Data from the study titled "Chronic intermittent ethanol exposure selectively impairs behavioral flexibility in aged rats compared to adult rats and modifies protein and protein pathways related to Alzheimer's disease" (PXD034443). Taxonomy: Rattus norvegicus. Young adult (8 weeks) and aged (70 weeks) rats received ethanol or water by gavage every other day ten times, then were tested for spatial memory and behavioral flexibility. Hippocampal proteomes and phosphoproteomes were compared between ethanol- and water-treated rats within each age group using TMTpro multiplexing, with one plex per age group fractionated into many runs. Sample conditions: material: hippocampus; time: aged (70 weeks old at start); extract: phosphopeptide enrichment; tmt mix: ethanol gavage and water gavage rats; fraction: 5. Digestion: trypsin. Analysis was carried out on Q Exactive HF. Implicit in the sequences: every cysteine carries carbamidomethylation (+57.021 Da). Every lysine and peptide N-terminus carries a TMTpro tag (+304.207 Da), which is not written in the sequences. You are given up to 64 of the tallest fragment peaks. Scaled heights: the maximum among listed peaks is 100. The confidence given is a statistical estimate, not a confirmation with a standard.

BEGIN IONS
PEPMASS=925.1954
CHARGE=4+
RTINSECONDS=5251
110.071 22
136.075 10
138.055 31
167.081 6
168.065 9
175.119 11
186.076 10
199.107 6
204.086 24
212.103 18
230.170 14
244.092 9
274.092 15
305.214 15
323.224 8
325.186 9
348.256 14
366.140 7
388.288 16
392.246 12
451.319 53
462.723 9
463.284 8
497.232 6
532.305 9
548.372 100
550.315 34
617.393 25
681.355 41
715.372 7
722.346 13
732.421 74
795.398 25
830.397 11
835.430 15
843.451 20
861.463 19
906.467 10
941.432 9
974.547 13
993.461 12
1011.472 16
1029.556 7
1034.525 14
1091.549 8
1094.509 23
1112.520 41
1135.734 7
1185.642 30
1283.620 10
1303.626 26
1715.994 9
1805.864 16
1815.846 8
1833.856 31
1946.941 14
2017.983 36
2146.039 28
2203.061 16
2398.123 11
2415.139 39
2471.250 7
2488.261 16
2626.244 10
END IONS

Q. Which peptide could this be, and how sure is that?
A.
  SASMNESTPTGITDHIAQGPDPNLEDS[Phospho]PK	near certain, 99%

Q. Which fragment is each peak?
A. immonium H (110.07), internal TP (199.11), internal PN (212.10), internal NE (244.09), whole tag (305.21), internal PNL (325.19), b1 (392.25), y1 (451.32), b2 (463.28), b3-18 (532.31), y2 (548.37), b3 (550.32), y3-98 (617.39), b4 (681.36), y3 (715.37), y4-98 (732.42), b5 (795.40), y4 (830.40), y5-98 (861.46), y5-18 (941.43), y6-98 (974.55), b7-18 (993.46), b7 (1011.47), b8-18 (1094.51), b8 (1112.52), y8-98 (1185.64), y8 (1283.62), a15 (1805.86), b15-18 (1815.85), b15 (1833.86), b16 (1946.94), b17 (2017.98), b18 (2146.04), b19 (2203.06), b21-17 (2398.12), b21 (2415.14), y21-98 (2488.26), b23 (2626.24)

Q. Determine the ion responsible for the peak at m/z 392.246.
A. Assignment for m/z 392.246: b1, i.e. the first residue (S), charge 1+.

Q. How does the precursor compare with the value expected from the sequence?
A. That is an error of +1.3 ppm, since the calculated m/z is 925.1942.

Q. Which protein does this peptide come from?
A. OCIA domain-containing protein 1 (Ociad1, Q5XIG4), residues 167 to 195.

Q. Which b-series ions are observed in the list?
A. b1, b2, b3, b4, b5, b7, b8, b15, b16, b17, b18, b19, b21 and b23.